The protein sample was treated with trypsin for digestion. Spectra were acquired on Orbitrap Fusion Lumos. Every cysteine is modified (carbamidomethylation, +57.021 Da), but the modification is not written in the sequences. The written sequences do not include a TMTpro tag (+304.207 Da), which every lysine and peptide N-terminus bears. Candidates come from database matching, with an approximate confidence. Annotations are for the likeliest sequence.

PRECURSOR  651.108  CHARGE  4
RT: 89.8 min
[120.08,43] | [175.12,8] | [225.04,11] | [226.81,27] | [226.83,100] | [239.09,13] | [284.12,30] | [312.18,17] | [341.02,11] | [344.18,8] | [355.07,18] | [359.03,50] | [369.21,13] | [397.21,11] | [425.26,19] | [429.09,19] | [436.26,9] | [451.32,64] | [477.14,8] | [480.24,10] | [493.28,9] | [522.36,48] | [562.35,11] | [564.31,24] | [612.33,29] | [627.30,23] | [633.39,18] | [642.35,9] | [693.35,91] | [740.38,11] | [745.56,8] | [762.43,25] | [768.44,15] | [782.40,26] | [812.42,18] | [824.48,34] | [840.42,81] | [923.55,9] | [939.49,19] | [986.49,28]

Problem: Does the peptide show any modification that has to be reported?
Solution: No, none to report.

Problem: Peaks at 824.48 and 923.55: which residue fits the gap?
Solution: The match is valine (V): gap 99.07, residue mass 99.07.

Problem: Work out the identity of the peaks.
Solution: y1 +K at 451.32, y2 +A at 522.36, y5 +SSQ at 824.48, y6 +V at 923.55, b1 +M at 436.26, b2 +G at 493.28, b3 +A at 564.31, b4 +E at 693.35, b5 +F at 840.42, b6 +V at 939.49, y3-17 at 633.39, a5 at 812.42, internal-PAD at 284.12, internal-LTE at 344.18, internal-PADL at 397.21, internal-PADLTE at 627.30, imm F at 120.08

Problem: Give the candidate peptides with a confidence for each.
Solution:
* MGAEFVPADLTELVSSQAK (very strong)